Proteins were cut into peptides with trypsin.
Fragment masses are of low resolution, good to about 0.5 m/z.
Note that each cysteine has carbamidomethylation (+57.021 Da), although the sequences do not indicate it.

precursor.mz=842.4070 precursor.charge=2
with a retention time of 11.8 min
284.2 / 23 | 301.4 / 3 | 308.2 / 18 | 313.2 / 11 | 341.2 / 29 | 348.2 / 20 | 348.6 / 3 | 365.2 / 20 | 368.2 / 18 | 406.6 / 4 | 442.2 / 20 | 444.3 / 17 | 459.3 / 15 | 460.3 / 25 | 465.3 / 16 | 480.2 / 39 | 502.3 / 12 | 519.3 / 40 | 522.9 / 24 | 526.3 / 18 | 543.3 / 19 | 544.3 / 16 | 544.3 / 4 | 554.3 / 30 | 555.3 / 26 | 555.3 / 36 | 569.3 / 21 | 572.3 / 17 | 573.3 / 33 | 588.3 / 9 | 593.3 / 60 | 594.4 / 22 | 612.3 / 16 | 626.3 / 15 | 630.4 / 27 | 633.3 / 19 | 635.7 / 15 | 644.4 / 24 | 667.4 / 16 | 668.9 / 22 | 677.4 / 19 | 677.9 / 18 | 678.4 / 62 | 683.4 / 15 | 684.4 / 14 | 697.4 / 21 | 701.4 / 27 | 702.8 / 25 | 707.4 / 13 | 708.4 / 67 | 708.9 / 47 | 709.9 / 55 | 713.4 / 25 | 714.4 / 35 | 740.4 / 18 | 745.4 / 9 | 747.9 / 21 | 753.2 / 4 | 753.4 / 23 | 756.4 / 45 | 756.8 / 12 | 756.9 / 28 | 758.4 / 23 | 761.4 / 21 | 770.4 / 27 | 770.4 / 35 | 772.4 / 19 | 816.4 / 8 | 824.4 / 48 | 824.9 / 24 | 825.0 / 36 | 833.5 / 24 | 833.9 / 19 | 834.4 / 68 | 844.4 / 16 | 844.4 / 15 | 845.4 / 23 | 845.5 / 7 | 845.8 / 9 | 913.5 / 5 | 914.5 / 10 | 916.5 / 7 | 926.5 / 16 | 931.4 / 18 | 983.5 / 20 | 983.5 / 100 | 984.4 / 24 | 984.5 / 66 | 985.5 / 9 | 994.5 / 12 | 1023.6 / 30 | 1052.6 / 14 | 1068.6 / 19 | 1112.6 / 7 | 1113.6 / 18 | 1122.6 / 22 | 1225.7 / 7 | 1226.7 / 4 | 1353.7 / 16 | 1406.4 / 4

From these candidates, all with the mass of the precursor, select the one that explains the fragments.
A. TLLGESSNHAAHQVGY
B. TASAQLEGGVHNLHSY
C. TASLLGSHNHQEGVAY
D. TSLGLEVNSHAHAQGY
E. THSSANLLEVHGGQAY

Pick B, TASAQLEGGVHNLHSY. Count the b and y ions that match: 2 for A, 18 for B, 5 for C, 4 for D and 4 for E.

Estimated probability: 0.99
Interpreted peaks:
519.3: y4
633.3: y5
770.4: y6
926.5: y8
983.5: y9
1112.6: y10
1225.7: y11
1353.7: y12
677.4: y12++
756.4: y14++
459.3: b5
572.3: b6
701.4: b7
758.4: b8
914.5: b10
708.4: b14++
753.4: y6-NH3
313.2: b4-H2O
442.2: b5-NH3
554.3: b6-H2O
555.3: b6-NH3
683.4: b7-H2O
740.4: b8-H2O
833.5: parent-H2O++
984.4: y9 iso1
1226.7: y11 iso1